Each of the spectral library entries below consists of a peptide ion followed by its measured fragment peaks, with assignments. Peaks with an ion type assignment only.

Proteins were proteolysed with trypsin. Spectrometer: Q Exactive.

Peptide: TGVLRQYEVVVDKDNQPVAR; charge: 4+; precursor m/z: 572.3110
131.082	15 a2+
136.076	35 imm. Y
159.076	33 b2+
171.149	38 int VV-CO
175.119	30 y1+
185.165	26 int VL-CO
199.144	21 int VV
213.160	8 int VL
226.118	30 int QP
244.129	20 int DK
246.156	16 y2+
258.144	16 b3+
345.225	8 y3+
359.155	7 int DKD
425.250	12 y4-NH3+
442.277	100 y4+
464.254	23 y8++
513.255	7 y9-NH3++
521.767	21 y9++
527.332	10 b5+
553.313	10 y5-NH3+
570.337	14 y5+
577.276	8 int RQYE
620.834	11 y11++
655.392	13 b6+
667.350	9 y6-NH3+
684.379	48 y6+
782.377	9 y7-NH3+
799.405	65 y7+
818.455	16 b7+
919.499	15 a8+
927.499	28 y8+
947.494	49 b8+
1025.508	9 y9-NH3+
1042.527	36 y9+
1046.561	15 b9+
1141.599	16 y10+
Assignment confidence: 99%